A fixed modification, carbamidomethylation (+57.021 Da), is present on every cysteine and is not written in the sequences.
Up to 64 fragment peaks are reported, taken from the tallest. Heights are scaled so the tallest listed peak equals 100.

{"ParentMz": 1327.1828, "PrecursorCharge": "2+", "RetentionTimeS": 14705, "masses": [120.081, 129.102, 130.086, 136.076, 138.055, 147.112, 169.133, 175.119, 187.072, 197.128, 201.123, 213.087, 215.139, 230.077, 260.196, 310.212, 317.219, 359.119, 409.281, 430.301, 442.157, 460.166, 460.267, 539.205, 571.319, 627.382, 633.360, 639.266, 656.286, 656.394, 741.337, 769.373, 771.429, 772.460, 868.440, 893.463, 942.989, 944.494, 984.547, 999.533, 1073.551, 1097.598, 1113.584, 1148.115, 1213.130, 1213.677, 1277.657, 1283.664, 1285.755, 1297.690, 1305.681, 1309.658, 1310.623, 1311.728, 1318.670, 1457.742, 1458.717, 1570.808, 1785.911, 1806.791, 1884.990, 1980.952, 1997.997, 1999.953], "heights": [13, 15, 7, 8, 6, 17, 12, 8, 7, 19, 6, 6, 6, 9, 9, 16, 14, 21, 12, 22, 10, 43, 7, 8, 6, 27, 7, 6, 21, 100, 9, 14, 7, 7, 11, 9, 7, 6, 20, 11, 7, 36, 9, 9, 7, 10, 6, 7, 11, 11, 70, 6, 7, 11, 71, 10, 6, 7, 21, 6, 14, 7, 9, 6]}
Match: (+43.01)-GEETPVIVGSALCALEGRDPELGLK [0.99]
Modifications: carbamylation on the N-terminus; Formula: C113H189N31O40S; Explained intensity: 69%; Bond coverage: 17 of 24; Species: Homo sapiens; Neutral mass: 2652.351 Da
Peak assignments: 656.394: y6, 1318.670: prec-NH3++, 460.166: b4, 1097.598: y21++, 430.301: y4, 1785.911: y17, 656.286: b6, 359.119: b3, 984.547: y9, 197.128: internal PV, 147.112: y1, 310.212: internal PVI, 129.102: y1-H2O, 317.219: y3, 769.373: b7, 1884.990: y18, 169.133: internal PV-CO, 409.281: internal PVIV, 999.533: y19++, 1297.690: y12, 868.440: b8, 1457.742: y13, 442.157: b4-H2O, 230.077: b2, 893.463: y17++, 1148.115: y22++, 1113.584: y10, 260.196: y2, 539.205: b5-H2O, 942.989: y18++, 130.086: y1-NH3, 771.429: y7, 1980.952: b19-NH3, 187.072: internal EG, 1570.808: y14, 213.087: internal DP

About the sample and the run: The origin of the sample is Homo sapiens. For digestion, trypsin was used. Fragment ions were generated by HCD.